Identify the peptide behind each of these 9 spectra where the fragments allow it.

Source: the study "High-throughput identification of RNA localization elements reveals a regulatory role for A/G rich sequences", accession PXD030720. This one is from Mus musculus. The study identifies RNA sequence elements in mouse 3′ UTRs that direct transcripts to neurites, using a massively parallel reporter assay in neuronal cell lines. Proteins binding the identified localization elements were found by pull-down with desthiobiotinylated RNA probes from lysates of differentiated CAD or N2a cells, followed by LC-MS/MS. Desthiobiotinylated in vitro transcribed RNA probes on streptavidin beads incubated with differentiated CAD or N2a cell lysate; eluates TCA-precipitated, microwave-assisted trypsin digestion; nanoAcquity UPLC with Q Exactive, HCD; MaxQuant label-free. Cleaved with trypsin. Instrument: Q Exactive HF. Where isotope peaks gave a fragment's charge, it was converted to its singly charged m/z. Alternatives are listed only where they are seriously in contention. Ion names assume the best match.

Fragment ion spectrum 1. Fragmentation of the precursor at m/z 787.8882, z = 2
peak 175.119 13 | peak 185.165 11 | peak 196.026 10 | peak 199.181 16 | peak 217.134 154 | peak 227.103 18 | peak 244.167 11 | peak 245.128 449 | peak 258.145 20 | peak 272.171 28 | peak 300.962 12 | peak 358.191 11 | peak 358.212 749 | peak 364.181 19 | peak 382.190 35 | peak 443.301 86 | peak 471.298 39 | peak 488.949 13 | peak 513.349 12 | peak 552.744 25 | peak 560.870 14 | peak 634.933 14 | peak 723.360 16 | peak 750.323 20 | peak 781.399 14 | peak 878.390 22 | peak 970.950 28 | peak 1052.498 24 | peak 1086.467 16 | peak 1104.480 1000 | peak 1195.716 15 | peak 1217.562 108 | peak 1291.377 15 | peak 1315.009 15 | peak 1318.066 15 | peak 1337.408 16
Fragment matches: y7 750.323; y9 878.390; y11 1104.480; y11^2 552.744; y12 1217.562; b2 245.128; b3 358.212; b4 471.298; y2-H2O 258.145; y11-H2O 1086.467; a2 217.134; a4 443.301; int. PE 227.103
Suggested sequence: PFIIPEGASGNSEEK
ID confidence: 0.90

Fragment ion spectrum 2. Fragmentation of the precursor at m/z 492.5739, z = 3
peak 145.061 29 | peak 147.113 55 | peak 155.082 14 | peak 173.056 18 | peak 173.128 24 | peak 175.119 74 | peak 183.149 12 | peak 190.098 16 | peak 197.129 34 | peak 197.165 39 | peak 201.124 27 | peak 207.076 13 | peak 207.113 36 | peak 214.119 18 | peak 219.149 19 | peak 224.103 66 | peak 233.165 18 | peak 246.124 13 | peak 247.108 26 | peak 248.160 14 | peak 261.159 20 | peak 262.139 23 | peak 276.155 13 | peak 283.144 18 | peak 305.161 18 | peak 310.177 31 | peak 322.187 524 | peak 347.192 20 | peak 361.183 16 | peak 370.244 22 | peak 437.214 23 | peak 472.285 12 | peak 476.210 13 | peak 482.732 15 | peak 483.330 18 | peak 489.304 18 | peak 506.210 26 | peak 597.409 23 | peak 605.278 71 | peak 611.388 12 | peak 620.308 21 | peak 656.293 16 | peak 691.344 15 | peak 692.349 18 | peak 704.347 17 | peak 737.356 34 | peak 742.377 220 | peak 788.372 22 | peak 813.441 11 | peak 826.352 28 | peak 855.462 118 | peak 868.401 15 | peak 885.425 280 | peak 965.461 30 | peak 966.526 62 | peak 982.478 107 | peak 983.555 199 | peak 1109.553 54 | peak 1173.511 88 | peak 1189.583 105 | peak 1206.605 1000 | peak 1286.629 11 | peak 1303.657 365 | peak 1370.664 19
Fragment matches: y1 175.119; y2 322.187; y3 437.214; y7 826.352; y9 1109.553; y10 1206.605; y11 1303.657; b2 173.056; y2-NH3 305.161; y10-NH3 1189.583; y11-NH3 1286.629; a2 145.061; int. GP 155.082
Suggested sequence: DGPPLR(me)GSNMDFR
ID confidence: 0.85

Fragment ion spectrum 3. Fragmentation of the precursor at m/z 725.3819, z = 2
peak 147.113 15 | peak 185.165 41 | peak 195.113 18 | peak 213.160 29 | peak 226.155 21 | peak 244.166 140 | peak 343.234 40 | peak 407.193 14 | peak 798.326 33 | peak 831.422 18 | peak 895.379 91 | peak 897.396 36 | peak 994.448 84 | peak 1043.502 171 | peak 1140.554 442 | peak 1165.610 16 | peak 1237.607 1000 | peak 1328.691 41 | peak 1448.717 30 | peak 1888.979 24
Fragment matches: y1 147.113; y2 244.166; y3 343.234; y8 831.422; y10 1043.502; y11 1140.554; y12 1237.607; b2 213.160; y2-H2O 226.155; a2 185.165; int. PP 195.113; int. PPPD 407.193
Suggested sequence: VLPPPDSQSADVPK
ID confidence: 0.75

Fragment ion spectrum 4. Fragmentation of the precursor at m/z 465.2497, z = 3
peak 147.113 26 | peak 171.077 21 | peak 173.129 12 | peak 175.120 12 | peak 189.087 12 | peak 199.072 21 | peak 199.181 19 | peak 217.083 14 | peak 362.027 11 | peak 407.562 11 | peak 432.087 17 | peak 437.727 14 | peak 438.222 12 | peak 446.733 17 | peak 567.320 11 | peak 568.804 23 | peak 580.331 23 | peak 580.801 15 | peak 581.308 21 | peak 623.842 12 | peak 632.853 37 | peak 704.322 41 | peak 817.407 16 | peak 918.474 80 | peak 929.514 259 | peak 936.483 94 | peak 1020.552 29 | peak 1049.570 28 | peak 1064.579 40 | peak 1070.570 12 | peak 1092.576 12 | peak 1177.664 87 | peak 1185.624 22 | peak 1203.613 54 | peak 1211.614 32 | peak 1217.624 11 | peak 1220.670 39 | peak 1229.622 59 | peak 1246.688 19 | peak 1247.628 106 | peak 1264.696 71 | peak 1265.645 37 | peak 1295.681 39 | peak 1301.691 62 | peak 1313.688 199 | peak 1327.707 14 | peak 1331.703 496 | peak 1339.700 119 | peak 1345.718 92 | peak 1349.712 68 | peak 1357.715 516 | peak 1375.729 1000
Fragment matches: y1 147.113; y9 936.483; y10 1064.579; y11 1177.664; y12 1264.696; y12^2 632.853; b2 217.083; b11^2 580.801; b12 1247.628; y9-H2O 918.474; y11-H2O^2 580.331; y12-H2O 1246.688; y12-H2O^2 623.842; b2-H2O 199.072; b12-H2O 1229.622; a2 189.087; b11^2 13C 581.308
Suggested sequence: ESLKAAPKTAM(diox)SK
ID confidence: 0.85

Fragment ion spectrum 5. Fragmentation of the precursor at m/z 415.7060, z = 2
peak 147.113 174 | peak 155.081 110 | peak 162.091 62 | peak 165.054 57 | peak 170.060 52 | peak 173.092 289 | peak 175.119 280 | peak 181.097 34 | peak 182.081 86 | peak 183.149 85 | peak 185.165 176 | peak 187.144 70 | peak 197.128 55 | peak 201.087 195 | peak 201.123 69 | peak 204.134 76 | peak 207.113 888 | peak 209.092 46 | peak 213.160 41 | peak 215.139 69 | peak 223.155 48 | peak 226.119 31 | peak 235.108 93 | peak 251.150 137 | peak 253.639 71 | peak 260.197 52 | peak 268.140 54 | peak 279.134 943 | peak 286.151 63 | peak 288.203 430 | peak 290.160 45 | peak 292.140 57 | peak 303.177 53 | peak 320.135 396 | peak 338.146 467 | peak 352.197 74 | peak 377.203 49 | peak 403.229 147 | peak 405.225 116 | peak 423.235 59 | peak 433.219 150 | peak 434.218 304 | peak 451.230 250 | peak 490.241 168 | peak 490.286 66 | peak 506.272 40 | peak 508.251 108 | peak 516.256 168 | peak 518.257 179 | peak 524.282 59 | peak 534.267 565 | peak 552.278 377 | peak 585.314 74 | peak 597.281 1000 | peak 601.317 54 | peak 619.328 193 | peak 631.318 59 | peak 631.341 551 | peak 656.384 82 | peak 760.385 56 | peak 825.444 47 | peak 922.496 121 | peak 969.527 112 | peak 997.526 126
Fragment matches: y1 182.081; y2 279.134; b2 201.087; b3 338.146; b4 451.230; b4^2 226.119; b5 552.278; b3-H2O 320.135; b4-H2O 433.219; b5-H2O 534.267; b6-H2O 631.318; a2 173.092; a4 423.235; a5 524.282; int. HLT 352.197
Suggested sequence: EAHLTPY
ID confidence: 0.98

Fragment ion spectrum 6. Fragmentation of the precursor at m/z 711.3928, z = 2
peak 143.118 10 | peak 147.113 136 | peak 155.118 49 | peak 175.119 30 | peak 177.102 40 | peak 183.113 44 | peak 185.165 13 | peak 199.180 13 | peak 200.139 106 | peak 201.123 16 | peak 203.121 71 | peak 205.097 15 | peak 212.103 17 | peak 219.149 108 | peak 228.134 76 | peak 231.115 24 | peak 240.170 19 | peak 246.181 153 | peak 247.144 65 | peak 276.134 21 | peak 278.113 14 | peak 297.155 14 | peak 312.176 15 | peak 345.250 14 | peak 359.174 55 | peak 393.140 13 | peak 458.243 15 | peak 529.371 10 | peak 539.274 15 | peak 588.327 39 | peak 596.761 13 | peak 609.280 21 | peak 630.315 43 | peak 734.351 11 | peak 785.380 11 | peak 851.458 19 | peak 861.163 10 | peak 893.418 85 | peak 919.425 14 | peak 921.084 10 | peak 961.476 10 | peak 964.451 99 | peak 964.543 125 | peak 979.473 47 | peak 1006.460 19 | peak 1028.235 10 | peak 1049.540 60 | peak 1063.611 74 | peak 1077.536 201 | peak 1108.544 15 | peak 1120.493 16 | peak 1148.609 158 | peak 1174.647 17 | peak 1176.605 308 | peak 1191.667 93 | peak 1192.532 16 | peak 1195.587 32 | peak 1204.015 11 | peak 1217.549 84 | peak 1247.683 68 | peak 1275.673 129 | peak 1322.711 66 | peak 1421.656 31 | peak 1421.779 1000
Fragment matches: y1 147.113; y2 246.181; y3 345.250; y5 529.371; y8 851.458; y9 964.543; y10 1063.611; y11 1191.667; y12 1322.711; b2 231.115; b3 359.174; b4 458.243; b8 893.418; b9 964.451; b10 1077.536; b11 1176.605; b12 1275.673; y11-NH3 1174.647; a2 203.121; a10 1049.540; a11 1148.609; a12 1247.683; precursor 1421.779; int. QV-CO 200.139; int. QV 228.134
Suggested sequence: VMQVLNADAIVVK, carrying a sodium ion in place of a proton (+21.982 Da) at an undetermined site
ID confidence: 0.90

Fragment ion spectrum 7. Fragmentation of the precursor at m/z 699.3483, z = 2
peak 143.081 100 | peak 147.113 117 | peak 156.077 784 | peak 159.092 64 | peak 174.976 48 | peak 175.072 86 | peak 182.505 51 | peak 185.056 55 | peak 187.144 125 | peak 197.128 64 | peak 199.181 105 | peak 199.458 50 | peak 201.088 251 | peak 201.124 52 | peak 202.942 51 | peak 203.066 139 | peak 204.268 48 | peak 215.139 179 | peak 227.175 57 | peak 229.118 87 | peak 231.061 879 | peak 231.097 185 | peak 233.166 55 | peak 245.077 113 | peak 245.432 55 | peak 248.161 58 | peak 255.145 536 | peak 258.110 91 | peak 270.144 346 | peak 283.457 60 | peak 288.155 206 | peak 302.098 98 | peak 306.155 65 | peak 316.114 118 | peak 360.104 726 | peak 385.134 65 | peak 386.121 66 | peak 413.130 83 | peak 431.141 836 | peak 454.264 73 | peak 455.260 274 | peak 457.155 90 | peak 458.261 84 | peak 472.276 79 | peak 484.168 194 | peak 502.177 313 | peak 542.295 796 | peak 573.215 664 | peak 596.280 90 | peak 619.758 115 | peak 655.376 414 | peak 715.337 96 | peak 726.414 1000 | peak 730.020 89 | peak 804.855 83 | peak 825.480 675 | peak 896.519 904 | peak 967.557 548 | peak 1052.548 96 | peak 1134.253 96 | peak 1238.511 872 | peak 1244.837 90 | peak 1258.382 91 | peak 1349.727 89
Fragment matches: y1 156.077; y2 255.145; y4 455.260; y5 542.295; y6 655.376; y7 726.414; y8 825.480; y9 896.519; y10 967.557; b2 231.061; b3 360.104; b4 431.141; b5 502.177; b6 573.215; b4-H2O 413.130; b5-H2O 484.168; a2 203.066; int. AA 143.081; int. SS 175.072; int. EA 201.088; int. LS 201.124; int. DE 245.077; int. LSS-H2O 270.144; int. LSS 288.155; int. DEA 316.114
Suggested sequence: DDEAAAVALSSLVH
ID confidence: 0.99

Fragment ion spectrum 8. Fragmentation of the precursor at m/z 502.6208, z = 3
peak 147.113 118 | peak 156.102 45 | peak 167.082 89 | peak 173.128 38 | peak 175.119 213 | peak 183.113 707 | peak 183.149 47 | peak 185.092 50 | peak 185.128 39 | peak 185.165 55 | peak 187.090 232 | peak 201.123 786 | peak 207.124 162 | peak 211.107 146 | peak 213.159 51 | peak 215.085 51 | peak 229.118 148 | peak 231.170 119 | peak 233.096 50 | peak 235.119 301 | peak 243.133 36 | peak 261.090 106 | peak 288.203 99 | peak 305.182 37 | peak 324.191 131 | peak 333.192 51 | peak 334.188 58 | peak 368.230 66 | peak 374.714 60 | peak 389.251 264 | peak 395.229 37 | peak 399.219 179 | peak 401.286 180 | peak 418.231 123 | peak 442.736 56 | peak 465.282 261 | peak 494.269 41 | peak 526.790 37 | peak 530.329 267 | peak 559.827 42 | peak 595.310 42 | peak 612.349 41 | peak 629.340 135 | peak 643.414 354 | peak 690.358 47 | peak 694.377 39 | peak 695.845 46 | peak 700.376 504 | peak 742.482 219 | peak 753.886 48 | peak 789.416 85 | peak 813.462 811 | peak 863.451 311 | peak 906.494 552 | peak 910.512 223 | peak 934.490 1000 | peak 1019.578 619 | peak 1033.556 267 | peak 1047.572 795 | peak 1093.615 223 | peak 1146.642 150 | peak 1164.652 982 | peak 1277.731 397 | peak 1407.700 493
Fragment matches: y2 231.170; y3 368.230; y4 465.282; y5 612.349; y9 1093.615; y10 1164.652; y11 1277.731; b2 229.118; y2-H2O 213.159; y10-H2O 1146.642; b2-H2O 211.107; b3-H2O 324.191; b4-H2O 395.229; b11-H2O^2 629.340; a2 201.123; int. PHV 334.188
Suggested sequence: EVLADRPLFPHVL
ID confidence: 0.99

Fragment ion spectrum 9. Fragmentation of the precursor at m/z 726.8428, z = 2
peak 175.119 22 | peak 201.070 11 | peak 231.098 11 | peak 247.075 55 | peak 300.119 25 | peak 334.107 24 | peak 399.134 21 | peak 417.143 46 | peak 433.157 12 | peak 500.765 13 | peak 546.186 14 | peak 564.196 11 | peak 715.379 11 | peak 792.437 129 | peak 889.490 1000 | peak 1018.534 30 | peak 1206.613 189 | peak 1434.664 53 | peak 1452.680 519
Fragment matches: y1 175.119; y6 792.437; y7 889.490; y8 1018.534; y10 1206.613; b2 247.075; b3 334.107; b5 564.196; y8-H2O^2 500.765; b4-H2O 417.143; b5-H2O 546.186; precursor 1452.680; int. TE 231.098; int. DSTE 433.157; int. PPYSQK(me) 715.379
Suggested sequence: MDSTEPPYSQK(me)R
ID confidence: 0.80